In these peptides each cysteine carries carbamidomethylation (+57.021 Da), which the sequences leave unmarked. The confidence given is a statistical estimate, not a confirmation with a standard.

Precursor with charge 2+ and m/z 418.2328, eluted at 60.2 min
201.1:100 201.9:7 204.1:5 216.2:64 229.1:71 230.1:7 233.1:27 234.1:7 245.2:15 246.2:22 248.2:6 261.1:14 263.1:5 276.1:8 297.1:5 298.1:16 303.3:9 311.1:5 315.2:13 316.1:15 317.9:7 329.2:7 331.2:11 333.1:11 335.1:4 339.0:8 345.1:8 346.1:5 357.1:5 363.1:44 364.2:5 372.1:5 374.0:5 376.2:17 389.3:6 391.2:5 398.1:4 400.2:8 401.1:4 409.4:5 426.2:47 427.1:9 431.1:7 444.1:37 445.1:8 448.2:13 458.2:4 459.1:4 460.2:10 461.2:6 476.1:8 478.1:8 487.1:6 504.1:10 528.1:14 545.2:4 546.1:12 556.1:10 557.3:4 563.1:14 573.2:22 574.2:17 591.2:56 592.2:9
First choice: DLSQFIL
Posterior probability: 0.80
Could also be: none
Measured neutral mass: 834.451 Da
Fragment annotation: y2 at 245.2, b2 at 229.1, b3 at 316.1, b4 at 444.1, b5 at 591.2, b3-H2O at 298.1, b4-H2O at 426.2, b5-H2O at 573.2, a2 at 201.1, b4 isotope at 445.1, b5 isotope at 592.2

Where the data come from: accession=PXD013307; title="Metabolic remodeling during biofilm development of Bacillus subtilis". Source species: Bacillus subtilis subsp. subtilis NCIB 3610 = ATCC 6051 = DSM 10. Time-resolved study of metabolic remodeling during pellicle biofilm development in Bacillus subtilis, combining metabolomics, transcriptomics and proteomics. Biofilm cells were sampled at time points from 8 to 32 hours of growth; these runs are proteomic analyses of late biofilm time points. Conditions of this sample: strain: NCIB 3610; material: pellicle biofilm cells; time: 28 h. Proteolysis was carried out with trypsin. Fragmentation | HCD. Fragment m/z values are accurate only to about 0.5.